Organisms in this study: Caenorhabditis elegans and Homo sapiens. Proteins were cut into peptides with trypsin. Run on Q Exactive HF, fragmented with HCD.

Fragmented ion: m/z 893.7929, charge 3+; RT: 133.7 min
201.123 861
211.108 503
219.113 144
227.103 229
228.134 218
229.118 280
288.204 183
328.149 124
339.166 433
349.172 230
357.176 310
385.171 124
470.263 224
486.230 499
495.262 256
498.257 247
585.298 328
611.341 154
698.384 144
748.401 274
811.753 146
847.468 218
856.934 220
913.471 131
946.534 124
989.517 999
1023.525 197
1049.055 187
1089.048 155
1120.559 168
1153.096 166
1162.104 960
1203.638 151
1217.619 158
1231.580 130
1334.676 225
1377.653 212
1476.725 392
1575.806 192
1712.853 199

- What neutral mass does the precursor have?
  (m/z − 1.00728) × 3 = 2678.357 Da.

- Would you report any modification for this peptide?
  None to report.

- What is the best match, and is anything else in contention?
  EVQPETGIIHVVEQMPGHIVHSDK (confident, 99%)

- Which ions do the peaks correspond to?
  201.123 -> a2; 211.108 -> b2-18; 227.103 -> int(PE); 228.134 -> int(VQ); 229.118 -> b2; 328.149 -> int(PET); 339.166 -> b3-18; 349.172 -> y3; 357.176 -> b3; 385.171 -> int(PETG); 486.230 -> y4; 495.262 -> y9^2+; 498.257 -> int(PETGI); 585.298 -> y5; 611.341 -> int(PETGII); 698.384 -> y6; 856.934 -> y15^2+; 913.471 -> y16^2+; 989.517 -> y9; 1049.055 -> y19^2+; 1089.048 -> b20-17^2+; 1120.559 -> y10; 1153.096 -> y21-18^2+; 1162.104 -> y21^2+; 1203.638 -> b11; 1217.619 -> y22-17^2+; 1231.580 -> y11-17; 1377.653 -> y12; 1476.725 -> y13; 1575.806 -> y14; 1712.853 -> y15

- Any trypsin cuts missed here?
  Missed cleavages: none.

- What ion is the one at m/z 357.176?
  The peak at m/z 357.176 comes from b3, that is, the first 3 residues (EVQ), charge 1+.

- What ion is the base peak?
  m/z 989.517, ion y9, the last 9 residues (PGHIVHSDK), charge 1+.

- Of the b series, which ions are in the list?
  b2, b3 and b11.